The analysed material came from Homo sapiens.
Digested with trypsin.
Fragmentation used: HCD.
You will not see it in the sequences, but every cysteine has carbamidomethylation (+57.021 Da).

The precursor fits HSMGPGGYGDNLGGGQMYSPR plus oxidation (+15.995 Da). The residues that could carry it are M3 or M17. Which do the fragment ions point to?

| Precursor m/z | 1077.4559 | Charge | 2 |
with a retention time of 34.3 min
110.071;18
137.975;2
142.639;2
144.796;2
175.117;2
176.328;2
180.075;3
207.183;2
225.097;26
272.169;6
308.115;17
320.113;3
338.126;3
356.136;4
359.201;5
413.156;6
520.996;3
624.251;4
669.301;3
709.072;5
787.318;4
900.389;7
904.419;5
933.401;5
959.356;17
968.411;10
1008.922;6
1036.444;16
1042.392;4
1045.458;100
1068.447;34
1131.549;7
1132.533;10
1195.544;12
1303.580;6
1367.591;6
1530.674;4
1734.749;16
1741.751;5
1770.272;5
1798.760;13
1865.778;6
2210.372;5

Ion evidence (b_10 at 959.356, y_11 at 1195.544 and y_18 at 1798.760) fits M17, not M3. The site of modification is M17; the peptide is HSMGPGGYGDNLGGGQM[+15.9949]YSPR.

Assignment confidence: 99%
Ions assigned: 1045.458 (precursor-CH4SO++), 1068.447 (precursor-H2O++), 225.097 (b_2), 110.071 (imm. H), 959.356 (b_10), 1798.760 (y_18), 1195.544 (y_11), 968.411 (y_9), 1131.549 (y_11-CH4SO), 1008.922 (y_20++), 1367.591 (y_13), 272.169 (y_2), 413.156 (b_4), 1741.751 (y_17), 904.419 (y_9-CH4SO), 359.201 (y_3), 356.136 (b_3), 787.318 (b_8), 624.251 (b_7), 669.301 (y_5), 338.126 (b_3-H2O), 175.117 (y_1)